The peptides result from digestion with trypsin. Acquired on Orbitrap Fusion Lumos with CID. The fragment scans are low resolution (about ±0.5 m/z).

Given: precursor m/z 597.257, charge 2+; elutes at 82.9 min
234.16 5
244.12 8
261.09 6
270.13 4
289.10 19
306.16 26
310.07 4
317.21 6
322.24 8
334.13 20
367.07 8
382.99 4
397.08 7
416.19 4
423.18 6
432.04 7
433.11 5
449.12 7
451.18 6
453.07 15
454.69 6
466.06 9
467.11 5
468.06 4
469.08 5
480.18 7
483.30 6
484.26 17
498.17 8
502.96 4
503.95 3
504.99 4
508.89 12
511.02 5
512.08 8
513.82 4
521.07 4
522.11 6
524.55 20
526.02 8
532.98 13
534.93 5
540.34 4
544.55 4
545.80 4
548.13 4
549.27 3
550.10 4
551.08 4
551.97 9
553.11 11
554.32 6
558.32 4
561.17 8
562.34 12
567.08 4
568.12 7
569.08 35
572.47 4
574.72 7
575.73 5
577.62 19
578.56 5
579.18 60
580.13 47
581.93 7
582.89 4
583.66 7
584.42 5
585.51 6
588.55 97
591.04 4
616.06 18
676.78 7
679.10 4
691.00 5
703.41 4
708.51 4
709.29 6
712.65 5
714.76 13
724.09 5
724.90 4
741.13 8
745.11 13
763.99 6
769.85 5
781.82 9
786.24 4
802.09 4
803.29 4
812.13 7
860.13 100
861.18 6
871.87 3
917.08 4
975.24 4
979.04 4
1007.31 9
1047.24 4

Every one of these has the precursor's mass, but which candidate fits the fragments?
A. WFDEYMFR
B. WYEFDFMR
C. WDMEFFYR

Option A.

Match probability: 99%
Fragment annotation:
- 306.16: a2
- 334.13: b2
- 449.12: b3
- 453.07: y3
- 588.55: precursor-H2O^2
- 616.06: y4
- 741.13: b5
- 745.11: y5
- 860.13: y6
- 861.18: y6 iso1
- 1007.31: y7